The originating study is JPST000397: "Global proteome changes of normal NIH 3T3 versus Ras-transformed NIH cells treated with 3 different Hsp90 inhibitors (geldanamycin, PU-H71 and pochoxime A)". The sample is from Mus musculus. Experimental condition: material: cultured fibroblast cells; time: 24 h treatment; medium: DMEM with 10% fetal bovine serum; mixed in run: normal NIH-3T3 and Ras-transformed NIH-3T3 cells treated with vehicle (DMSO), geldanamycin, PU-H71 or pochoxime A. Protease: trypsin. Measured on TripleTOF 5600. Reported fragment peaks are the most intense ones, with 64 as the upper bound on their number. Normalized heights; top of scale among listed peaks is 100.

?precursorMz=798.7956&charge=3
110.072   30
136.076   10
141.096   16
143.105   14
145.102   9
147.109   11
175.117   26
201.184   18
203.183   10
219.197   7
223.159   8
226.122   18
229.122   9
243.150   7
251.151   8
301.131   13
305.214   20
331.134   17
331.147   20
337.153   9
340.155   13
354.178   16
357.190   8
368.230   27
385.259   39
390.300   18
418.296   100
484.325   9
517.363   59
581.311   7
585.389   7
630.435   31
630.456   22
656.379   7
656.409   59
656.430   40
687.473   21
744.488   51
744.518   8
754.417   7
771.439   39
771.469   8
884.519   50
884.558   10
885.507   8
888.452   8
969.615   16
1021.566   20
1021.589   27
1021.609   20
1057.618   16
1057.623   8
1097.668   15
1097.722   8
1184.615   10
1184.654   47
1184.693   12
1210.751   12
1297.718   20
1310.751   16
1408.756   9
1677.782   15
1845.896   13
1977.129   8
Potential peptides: {"(+304.21)-LVIGGPQQLYHLDATVPLR": "99%"}
Theoretical neutral mass: 2393.3738 Da
Error: -3.7 ppm
Backbone bonds with an ion: 15 of 18
Precursor neutral mass: 2393.365 Da
Interpreted peaks: 175.117 is y1 | 385.259 is y3 | 484.325 is y4 | 656.409 is y6 | 771.439 is y7 | 884.519 is y8 | 1021.589 is y9 | 1184.654 is y10 | 1297.718 is y11 | 1977.129 is y18 | 418.296 is b1 | 517.363 is b2 | 630.456 is b3 | 687.473 is b4 | 744.488 is b5 | 969.615 is b7 | 1097.668 is b8 | 1210.751 is b9 | 368.230 is y3-NH3 | 754.417 is y7-NH3 | 1408.756 is y12-NH3 | 390.300 is a1 | 251.151 is int(HL) | 301.131 is int(YH) | 354.178 is int(PQQ) | 110.072 is immonium H | 136.076 is immonium Y | 305.214 is cleaved tag